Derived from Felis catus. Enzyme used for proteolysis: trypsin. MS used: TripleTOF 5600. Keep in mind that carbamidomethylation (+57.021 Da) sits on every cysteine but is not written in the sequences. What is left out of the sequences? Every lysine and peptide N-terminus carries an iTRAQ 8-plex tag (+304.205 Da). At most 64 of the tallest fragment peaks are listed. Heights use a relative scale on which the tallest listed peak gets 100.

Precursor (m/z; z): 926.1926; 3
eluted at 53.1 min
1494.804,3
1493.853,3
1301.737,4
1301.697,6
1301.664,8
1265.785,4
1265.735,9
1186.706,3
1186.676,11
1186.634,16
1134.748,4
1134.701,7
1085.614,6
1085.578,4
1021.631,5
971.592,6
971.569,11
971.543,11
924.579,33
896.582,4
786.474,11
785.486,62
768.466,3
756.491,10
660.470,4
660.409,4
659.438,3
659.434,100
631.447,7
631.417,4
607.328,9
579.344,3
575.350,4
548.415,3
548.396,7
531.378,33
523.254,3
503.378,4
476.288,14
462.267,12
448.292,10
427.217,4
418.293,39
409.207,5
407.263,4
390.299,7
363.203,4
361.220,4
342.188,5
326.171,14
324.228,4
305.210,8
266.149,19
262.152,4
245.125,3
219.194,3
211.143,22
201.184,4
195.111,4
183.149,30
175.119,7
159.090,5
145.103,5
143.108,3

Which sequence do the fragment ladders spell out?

The precursor is at m/z 926.1926, its charge is 3+, and its neutral mass is 2775.556 Da.

y series | from C-terminus | start H2O + H+ (19.018):
y1 175.119: +156.101 = R
y2 262.152: +87.033 = S
y3 361.220: +99.068 = V
y4 462.267: +101.047 = T
y5 575.350: +113.083 = L/I
y7 785.486: +210.136 = a gap that could be L/I + P
y8 971.569: +186.083 = W
y9 1085.614: +114.045 = N
y10 1186.676: +101.062 = T
y11 1301.697: +115.021 = D
Gap from the last y ion to MH+: 1474.87 = an unresolved gap

b series, reading in from the N-terminus, initial value a proton (1.007):
b1 418.293: +417.286 = L/I with the terminal +304.21
b2 531.378: +113.085 = L/I
b3 659.438: +128.060 = Q
b4 756.491: +97.053 = P
b6 924.579: +168.088 = a gap that could be A + P
b7 1021.631: +97.052 = P
b8 1134.701: +113.070 = L/I
b9 1265.735: +131.034 = M

Across the two ladders, b 1265.735 to the complement of y 1301.697: 210.14 = a gap that could be L/I + P

So far the sequence reads LLQP[168.088]PLM[210.14]DTNW[210.136]LTVSR, with masses in place of the unread parts. Leu and Ile weigh the same, so both are written L.

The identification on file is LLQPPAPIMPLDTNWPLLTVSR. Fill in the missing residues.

The gap of 168.088 is PA, calculated 168.090.
The gap of 210.14 is PL, calculated 210.137.
The gap of 210.136 is PL, calculated 210.137.
Its calculated mass is 2775.566 Da, and the precursor gives 2775.556.

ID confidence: very high, 99%
Annotated peaks: immonium W at 159.090 | y1 at 175.119 | int(PI-CO) at 183.149 | int(PP) at 195.111 | int(PI) at 211.143 | y2-NH3 at 245.125 | y2 at 262.152 | int(PPA) at 266.149 | tag ion at 305.210 | int(PLL) at 324.228 | int(PLD) at 326.171 | y3 at 361.220 | int(PPAP) at 363.203 | a1 at 390.299 | b1 at 418.293 | int(PLDT) at 427.217 | y4 at 462.267 | int(PPAPI) at 476.288 | a2 at 503.378 | b2 at 531.378 | y5 at 575.350 | int(PPAPIM) at 607.328 | a3 at 631.447 | b3 at 659.438 | b4 at 756.491 | y7-NH3 at 768.466 | y7 at 785.486 | a6 at 896.582 | b6 at 924.579 | y8 at 971.569 | b7 at 1021.631 | y9 at 1085.614 | b8 at 1134.701 | y10 at 1186.676 | b9 at 1265.735 | y11 at 1301.697 | y13-NH3 at 1494.804